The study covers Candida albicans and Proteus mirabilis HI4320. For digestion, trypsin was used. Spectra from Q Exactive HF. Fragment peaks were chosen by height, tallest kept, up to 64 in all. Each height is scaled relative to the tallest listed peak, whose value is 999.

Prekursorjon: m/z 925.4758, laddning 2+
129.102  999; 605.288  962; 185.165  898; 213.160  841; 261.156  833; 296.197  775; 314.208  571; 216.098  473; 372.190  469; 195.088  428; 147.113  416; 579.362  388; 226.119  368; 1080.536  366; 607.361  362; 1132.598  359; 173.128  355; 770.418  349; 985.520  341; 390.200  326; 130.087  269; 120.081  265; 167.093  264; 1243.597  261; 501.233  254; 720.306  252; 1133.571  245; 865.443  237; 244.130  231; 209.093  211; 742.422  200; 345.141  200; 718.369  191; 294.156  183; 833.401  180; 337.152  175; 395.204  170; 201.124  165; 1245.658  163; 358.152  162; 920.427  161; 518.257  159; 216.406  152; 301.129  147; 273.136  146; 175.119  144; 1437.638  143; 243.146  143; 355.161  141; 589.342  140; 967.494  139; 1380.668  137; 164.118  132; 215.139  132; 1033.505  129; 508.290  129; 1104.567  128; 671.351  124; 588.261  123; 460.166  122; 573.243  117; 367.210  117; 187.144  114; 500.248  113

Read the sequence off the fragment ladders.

At charge 2+, a precursor m/z of 925.4758 gives a neutral mass of 1848.937 Da.

Series: y; read from: C-terminus; start: water plus a proton (19.018):
y1 147.113: +128.095 = K
y2 261.156: +114.043 = N
y3 390.200: +129.044 = E
y4 518.257: +128.057 = Q
y5 605.288: +87.031 = S
y6 718.369: +113.081 = L/I
y7 865.443: +147.074 = F
y9 1080.536: +215.093 = perhaps N + T, or Q + S (order unknown)
y10 1243.597: +163.061 = Y
y11 1380.668: +137.071 = H
Beyond the last y ion, up to the whole peptide (MH+): 469.28 = an open gap

Starting from a proton (1.007), the b series reads from the N-terminus:
b2 213.160: +212.153 = perhaps L/I + V (order unknown)
b3 314.208: +101.048 = T
b? 607.361: +293.153 = perhaps H + R (order unknown)
b? 770.418: +163.057 = Y
b? 985.520: +215.102 = perhaps N + T, or Q + S (order unknown)
b? 1132.598: +147.078 = F

Given the precursor mass, the b ion at 314.208 and the y ion at 1380.668 break bonds that are 156.08 apart: perhaps G + V (order unknown)

The steps fix [212.153 Da]T[156.08 Da]HY[215.102 Da]FLSQENK, where a mass stands for residues that they leave open. L = Leu or Ile.

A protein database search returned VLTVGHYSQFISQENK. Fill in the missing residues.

212.153: VL, 212.152 by calculation
156.08: VG, 156.090 by calculation
215.102: SQ, 215.091 by calculation
Whole peptide: calculated 1848.937 Da, measured 1848.937.

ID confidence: near certain
Peaks accounted for: 147.113 y_1, 261.156 y_2, 390.200 y_3, 518.257 y_4, 605.288 y_5, 718.369 y_6, 865.443 y_7, 1080.536 y_9, 1243.597 y_10, 1380.668 y_11, 213.160 b_2, 314.208 b_3, 607.361 b_6, 770.418 b_7, 985.520 b_9, 1132.598 b_10, 1245.658 b_11, 129.102 y_1-H2O, 130.087 y_1-NH3, 243.146 y_2-H2O, 244.130 y_2-NH3, 372.190 y_3-H2O, 500.248 y_4-H2O, 501.233 y_4-NH3, 588.261 y_5-NH3, 296.197 b_3-H2O, 589.342 b_6-H2O, 967.494 b_9-H2O, 185.165 a_2, 579.362 a_6, 742.422 a_7, 167.093 int GH-CO, 173.128 int TV-CO, 187.144 int LT-CO, 195.088 int GH, 201.124 int TV, 215.139 int LT, 216.098 int SQ, 273.136 int HY-CO, 294.156 int VGH, 301.129 int HY, 345.141 int SQE, 358.152 int GHY, 395.204 int TVGH, 120.081 F immonium